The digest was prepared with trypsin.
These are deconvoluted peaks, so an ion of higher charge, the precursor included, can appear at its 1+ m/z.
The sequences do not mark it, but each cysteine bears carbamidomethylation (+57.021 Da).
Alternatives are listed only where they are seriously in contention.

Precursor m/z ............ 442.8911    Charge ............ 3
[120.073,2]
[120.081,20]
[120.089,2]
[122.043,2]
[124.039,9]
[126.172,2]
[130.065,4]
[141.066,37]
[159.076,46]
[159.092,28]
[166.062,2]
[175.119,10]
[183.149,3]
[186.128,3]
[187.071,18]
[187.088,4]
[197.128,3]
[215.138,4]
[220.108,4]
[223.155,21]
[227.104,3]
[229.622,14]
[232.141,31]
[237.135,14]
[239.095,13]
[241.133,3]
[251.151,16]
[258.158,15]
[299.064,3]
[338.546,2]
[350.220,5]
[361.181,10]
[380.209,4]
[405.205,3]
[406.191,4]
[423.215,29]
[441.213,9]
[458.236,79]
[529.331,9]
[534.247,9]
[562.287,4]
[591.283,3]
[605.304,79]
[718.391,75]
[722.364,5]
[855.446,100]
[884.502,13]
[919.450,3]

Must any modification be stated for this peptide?
No reportable modification.

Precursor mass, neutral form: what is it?
(m/z − 1.00728) × 3 = 1325.651 Da.

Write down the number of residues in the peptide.
Number of residues: 11.

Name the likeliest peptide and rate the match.
GEWVHIFPEGR
Certainty: 0.99

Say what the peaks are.
y7+ = 855.446, y5+ = 605.304, y4+ = 458.236, y6+ = 718.391, a2+ = 159.076, y2+ = 232.141, int(WVH) = 423.215, imm(W) = 159.092, int(HI-CO) = 223.155, imm(F) = 120.081, b2+ = 187.071, int(HI) = 251.151, y4++ = 229.622, int(VH) = 237.135, y1+ = 175.119, y3+ = 361.181, y4-NH3+ = 441.213, int(VHI) = 350.220, b6+ = 722.364, y9-NH3++ = 562.287, int(PE) = 227.104

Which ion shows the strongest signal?
For m/z 855.446, the assignment is y7+: the last 7 residues (HIFPEGR), charge 1+.